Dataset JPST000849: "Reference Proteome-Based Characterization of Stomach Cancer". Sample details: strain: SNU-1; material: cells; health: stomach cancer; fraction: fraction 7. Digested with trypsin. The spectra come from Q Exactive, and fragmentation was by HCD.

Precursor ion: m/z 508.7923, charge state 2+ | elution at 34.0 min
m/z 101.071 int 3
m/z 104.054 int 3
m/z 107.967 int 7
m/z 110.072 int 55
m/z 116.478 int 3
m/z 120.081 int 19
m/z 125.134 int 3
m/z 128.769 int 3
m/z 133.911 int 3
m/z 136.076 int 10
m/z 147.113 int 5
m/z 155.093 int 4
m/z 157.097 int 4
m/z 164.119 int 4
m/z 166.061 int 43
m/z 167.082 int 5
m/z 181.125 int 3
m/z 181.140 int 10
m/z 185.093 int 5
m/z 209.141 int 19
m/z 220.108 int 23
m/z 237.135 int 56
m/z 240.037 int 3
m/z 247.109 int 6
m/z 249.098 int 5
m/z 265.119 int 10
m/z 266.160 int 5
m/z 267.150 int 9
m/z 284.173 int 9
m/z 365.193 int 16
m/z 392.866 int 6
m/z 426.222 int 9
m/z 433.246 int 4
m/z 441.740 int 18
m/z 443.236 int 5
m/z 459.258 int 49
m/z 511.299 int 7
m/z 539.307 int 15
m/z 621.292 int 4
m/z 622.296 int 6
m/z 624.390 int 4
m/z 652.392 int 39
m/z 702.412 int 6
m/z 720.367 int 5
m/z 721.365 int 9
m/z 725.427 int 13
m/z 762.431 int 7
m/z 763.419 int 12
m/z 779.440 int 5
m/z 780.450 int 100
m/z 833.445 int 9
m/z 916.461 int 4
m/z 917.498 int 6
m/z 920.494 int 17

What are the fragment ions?
m/z 780.450: y6
m/z 237.135: b2
m/z 110.072: H immonium
m/z 459.258: y7^2
m/z 652.392: y5
m/z 209.141: a2
m/z 365.193: b3
m/z 539.307: y4
m/z 763.419: y6-17
m/z 181.140: y1
m/z 426.222: y3
m/z 101.071: Q immonium
m/z 104.054: M immonium

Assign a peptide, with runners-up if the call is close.
VHQILNMR(+6.02), probability 99%

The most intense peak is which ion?
Identity of m/z 780.450: y6 - the last 6 residues (QILNMR), charge 1+.

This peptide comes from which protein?
Beta-catenin-like protein 1 (CTNNBL1, Q8WYA6), residues 515 to 522.